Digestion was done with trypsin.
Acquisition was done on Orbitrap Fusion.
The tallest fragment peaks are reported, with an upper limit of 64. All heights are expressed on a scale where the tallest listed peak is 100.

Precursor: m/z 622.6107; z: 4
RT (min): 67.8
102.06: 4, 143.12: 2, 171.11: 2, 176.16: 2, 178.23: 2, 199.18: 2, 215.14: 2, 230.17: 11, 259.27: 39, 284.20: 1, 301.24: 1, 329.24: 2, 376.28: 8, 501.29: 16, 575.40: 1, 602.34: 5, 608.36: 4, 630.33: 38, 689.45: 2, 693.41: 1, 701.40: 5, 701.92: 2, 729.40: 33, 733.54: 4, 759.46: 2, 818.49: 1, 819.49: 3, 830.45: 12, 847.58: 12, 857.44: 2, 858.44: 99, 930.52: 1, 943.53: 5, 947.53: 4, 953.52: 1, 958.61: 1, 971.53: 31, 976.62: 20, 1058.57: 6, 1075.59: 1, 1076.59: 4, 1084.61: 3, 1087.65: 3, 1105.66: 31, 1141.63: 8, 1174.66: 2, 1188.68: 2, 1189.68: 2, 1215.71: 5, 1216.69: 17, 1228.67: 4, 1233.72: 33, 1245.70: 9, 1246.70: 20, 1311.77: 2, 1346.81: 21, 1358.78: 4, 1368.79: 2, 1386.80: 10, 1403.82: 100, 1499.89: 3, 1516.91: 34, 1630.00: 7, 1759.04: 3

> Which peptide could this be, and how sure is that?
1. [TMT6plex]-VGDEVEIIGLQEENK[TMT6plex]K[TMT6plex] - 0.99

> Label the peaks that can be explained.
imm. E at 102.06 | int IG-CO at 143.12 | int IG at 171.11 | cleaved tag at 230.17 | int IIG at 284.20 | a1 at 301.24 | b1 at 329.24 | y1 at 376.28 | b3 at 501.29 | a4 at 602.34 | y6-H2O^2 at 608.36 | b4 at 630.33 | y8-H2O^2 at 693.41 | a5 at 701.40 | b5 at 729.40 | y2 at 733.54 | a6 at 830.45 | y3 at 847.58 | b6 at 858.44 | a7 at 943.53 | b7-H2O at 953.52 | y4-H2O at 958.61 | b7 at 971.53 | y4 at 976.62 | b8 at 1084.61 | y5-H2O at 1087.65 | y5 at 1105.66 | b9 at 1141.63 | y6-H2O at 1215.71 | y6-NH3 at 1216.69 | y6 at 1233.72 | y7 at 1346.81 | y8-NH3 at 1386.80 | y8 at 1403.82 | y9-NH3 at 1499.89 | y9 at 1516.91 | y10 at 1630.00 | y11 at 1759.04

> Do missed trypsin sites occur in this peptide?
1, namely after K15.

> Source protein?
Elongation factor Tu (tuf, P33166), residues 240 to 255.